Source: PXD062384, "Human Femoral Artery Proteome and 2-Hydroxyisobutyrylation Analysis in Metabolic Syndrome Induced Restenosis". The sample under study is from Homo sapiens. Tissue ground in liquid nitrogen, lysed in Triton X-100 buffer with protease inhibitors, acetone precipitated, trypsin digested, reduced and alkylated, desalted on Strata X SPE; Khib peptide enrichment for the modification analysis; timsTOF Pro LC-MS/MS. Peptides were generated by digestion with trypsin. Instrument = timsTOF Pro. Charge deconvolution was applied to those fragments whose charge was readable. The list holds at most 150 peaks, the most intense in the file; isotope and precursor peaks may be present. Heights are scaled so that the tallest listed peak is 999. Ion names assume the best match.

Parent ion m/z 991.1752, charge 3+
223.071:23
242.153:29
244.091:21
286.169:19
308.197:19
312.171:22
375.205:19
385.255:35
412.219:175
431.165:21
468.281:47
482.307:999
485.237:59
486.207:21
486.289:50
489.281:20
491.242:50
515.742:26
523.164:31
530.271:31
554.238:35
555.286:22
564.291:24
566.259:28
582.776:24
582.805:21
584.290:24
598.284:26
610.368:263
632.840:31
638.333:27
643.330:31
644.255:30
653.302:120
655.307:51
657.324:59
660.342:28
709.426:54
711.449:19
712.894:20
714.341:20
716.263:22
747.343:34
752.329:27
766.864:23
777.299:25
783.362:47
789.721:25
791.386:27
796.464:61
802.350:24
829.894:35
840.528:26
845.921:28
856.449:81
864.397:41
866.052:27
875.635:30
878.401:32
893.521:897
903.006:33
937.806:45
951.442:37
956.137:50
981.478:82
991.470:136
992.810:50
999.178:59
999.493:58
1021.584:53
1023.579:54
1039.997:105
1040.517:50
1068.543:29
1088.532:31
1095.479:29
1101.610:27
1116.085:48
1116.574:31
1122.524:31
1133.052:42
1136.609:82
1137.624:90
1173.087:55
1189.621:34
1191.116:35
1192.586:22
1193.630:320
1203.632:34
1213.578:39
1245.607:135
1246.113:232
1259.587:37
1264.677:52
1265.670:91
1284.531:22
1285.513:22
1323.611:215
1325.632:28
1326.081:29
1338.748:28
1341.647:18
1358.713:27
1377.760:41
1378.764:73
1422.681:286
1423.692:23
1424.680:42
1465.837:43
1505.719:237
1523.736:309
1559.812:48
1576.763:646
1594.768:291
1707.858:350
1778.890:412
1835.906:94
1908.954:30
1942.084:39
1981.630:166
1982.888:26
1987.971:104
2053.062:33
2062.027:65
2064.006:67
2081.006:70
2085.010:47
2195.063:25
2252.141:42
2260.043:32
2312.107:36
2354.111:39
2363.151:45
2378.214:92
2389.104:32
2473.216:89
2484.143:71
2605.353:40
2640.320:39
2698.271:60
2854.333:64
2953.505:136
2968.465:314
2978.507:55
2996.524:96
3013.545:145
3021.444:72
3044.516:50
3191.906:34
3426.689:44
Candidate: no confident match
Neutral mass: 2970.504 Da